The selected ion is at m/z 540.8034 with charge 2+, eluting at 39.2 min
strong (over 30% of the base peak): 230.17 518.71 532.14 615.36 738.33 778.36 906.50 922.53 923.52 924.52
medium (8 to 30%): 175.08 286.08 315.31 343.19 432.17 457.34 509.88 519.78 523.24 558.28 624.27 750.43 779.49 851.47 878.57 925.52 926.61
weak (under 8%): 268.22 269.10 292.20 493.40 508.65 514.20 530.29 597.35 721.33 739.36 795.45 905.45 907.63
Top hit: [TMT6plex]-LNTGYQR
Conf.: 99%
Modified residues: a TMT 6/10/11-plex tag on the N-terminus; Formula: C44[13C]4H78N13[15N]O14; Precursor error: -0.4 ppm; Explained intensity: 59%; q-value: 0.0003; Precursor neutral mass: 1079.592 Da; Termini: one end was not made by the enzyme
Fragment matches: {"y1": 175.08, "y2-NH3": 286.08, "a1": 315.31, "b1": 343.19, "b2": 457.34, "y4": 523.24, "a3": 530.29, "p-H2O^2+": 532.14, "b3": 558.28, "b4-H2O": 597.35, "b4": 615.36, "y5": 624.27, "y6-NH3": 721.33, "y6": 738.33, "y6 13C": 739.36, "a5": 750.43, "b5": 778.36, "b5 13C": 779.49, "b6": 906.50, "b6 13C": 907.63}

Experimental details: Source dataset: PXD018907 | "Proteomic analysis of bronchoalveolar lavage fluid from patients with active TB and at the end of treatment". Species of origin: Homo sapiens. BALF supernatant filtered, concentrated, albumin/IgG depleted, acetone precipitated, FASP trypsin digestion, TMT 10-plex labelling, pooled, C18 StageTip high-pH fractionation (10 fractions); nanoLC C18, Orbitrap Fusion Lumos, positive DDA SPS-MS3. The sample: material: bronchoalveolar lavage fluid supernatant; mixed groups: active TB pretreatment and end of treatment in one TMT set; extract: albumin and IgG depleted, C18 StageTip fractionated peptides; fraction: fraction 4. Digestion of the proteins employed trypsin. For these measurements the instrument was Orbitrap Fusion Lumos and fragmentation was done by CID. Fragment tolerance: 0.5 m/z.